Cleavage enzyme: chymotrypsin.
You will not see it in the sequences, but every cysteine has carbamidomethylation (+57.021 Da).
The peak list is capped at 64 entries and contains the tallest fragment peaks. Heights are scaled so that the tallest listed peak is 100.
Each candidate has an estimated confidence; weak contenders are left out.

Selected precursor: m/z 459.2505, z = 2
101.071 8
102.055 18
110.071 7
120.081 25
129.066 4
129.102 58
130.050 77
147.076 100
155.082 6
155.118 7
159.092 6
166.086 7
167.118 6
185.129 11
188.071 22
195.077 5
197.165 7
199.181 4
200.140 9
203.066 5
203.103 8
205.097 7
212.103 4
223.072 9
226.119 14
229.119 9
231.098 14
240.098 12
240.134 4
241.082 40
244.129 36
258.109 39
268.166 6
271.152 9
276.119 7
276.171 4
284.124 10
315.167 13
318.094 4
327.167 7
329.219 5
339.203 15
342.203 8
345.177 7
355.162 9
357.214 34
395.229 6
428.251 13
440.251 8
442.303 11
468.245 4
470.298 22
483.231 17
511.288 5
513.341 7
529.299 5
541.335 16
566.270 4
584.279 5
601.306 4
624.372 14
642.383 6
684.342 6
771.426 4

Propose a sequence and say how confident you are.
KDILATEQ
Confidence in the match: very high
Close rivals: none close

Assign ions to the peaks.
101.071 [Imm-Q] | 102.055 [Imm-E] | 129.066 [y1-H2O] | 130.050 [y1-NH3] | 147.076 [y1] | 185.129 [internal-LA] | 203.103 [internal-TE-CO] | 226.119 [b2-H2O] | 229.119 [internal-DI] | 231.098 [internal-TE] | 244.129 [b2] | 258.109 [y2-H2O] | 276.119 [y2] | 329.219 [a3] | 339.203 [b3-H2O] | 342.203 [internal-DIL] | 357.214 [b3] | 442.303 [a4] | 470.298 [b4] | 513.341 [a5] | 541.335 [b5] | 624.372 [b6-H2O] | 642.383 [b6] | 771.426 [b7]

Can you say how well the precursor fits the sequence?
Calculated m/z: 459.2506; error: -0.1 ppm.

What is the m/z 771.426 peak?
The annotation at m/z 771.426 is b7, which stands for the first 7 residues (KDILATE), charge 1+.

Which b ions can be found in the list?
b2, b3, b4, b5, b6 and b7.